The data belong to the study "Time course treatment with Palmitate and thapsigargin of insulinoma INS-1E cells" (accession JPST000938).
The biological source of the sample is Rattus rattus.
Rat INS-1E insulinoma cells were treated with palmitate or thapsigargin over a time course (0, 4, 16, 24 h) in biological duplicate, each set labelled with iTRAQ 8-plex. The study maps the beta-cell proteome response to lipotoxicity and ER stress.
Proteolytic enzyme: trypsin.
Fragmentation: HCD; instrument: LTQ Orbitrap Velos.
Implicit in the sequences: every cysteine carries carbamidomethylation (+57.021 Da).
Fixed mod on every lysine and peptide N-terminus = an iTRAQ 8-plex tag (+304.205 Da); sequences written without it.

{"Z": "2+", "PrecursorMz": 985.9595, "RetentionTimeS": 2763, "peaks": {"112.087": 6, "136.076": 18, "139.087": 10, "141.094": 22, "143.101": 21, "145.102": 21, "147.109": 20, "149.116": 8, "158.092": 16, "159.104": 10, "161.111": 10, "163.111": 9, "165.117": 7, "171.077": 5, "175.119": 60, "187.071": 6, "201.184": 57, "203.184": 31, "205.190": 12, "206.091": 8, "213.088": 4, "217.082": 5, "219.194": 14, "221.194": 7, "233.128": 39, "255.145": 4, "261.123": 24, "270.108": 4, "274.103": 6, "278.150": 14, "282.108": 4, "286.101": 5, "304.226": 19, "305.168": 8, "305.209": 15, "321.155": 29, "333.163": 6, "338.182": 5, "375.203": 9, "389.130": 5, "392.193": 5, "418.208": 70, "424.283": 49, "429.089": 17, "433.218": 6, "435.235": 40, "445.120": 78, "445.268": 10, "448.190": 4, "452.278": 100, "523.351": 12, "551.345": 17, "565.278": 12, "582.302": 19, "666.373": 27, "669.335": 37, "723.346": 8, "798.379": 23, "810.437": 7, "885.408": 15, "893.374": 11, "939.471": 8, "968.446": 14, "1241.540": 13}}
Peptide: FVDSGEM[Oxidation]SESFPYR
Match probability: 0.99
Intensity explained: 59%
Neutral mass: 1969.904 Da
What each peak is: 112.087 imm(R-NH3), 136.076 imm(Y), 158.092 y1-NH3, 175.119 y1, 187.071 internal GE, 217.082 internal SE, 233.128 internal PY-CO, 261.123 internal PY, 274.103 internal SGE, 305.209 cleaved tag, 321.155 y2-NH3, 338.182 y2, 389.130 internal DSGE, 418.208 y3-NH3, 424.283 a1, 435.235 y3, 452.278 b1, 523.351 a2, 551.345 b2, 565.278 y4-NH3, 582.302 y4, 666.373 b3, 669.335 y5, 798.379 y6, 810.437 b5, 885.408 y7, 939.471 b6, 968.446 y8-CH4SO, 1241.540 y11-CH4SO